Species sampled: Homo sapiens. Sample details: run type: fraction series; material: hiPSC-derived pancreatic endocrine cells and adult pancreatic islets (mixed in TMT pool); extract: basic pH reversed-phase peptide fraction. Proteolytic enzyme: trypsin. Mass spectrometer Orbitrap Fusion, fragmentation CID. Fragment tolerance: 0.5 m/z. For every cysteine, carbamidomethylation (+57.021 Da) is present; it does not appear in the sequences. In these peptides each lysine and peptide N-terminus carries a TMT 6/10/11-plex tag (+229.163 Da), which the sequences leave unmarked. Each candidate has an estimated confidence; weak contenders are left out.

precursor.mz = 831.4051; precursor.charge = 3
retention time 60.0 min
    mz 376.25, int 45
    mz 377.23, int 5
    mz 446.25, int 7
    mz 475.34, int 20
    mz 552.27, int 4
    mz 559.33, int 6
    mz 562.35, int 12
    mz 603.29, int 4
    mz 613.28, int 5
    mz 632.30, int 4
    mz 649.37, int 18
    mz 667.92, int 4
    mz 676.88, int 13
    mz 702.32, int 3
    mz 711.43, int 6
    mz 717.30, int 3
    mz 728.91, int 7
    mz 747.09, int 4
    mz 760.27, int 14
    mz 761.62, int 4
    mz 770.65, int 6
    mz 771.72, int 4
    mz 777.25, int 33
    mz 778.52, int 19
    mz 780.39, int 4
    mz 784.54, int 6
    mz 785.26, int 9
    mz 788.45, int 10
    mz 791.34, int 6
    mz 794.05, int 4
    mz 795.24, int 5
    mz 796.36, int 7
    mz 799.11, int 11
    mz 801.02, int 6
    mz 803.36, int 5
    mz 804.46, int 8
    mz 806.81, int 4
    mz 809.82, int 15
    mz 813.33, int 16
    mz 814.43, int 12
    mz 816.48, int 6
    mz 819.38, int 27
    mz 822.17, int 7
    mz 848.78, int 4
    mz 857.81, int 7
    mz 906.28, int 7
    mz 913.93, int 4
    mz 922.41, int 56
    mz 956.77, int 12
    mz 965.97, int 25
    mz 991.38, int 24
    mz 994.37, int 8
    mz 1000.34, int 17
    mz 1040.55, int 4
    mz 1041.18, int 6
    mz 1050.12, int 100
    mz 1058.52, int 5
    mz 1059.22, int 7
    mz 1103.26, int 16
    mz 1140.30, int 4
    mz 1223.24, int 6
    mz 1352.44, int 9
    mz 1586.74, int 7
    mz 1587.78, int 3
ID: SEWQSM(ox)TQESFQESSVK
Match confidence: 99%
Competing matches: -
PTMs: oxidation on M6; Calculated mass: 2491.1943 Da; Intensity explained: 58%; Bond coverage: 11 of 16; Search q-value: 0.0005; Protein match: SUN domain-containing protein 2 (SUN2, Q9UH99); Protein positions: 393-409; Protein's organism: Homo sapiens; Observed mass: 2491.193 Da
Peak annotations:
376.25	y1
377.23	y1 isotope
446.25	b2
475.34	y2
562.35	y3
603.29	b8-H2O++
632.30	b3
649.37	y4
667.92	b9-H2O++
676.88	b9++
711.43	b10-H2O++
760.27	b4
778.52	y5
785.26	b11-H2O++ or b11-NH3++
794.05	b11++
819.38	a5
922.41	b13++
965.97	b14++
994.37	b6
1000.34	b15-H2O++
1050.12	b16-H2O++
1352.44	b9
1586.74	b11
1587.78	b11 isotope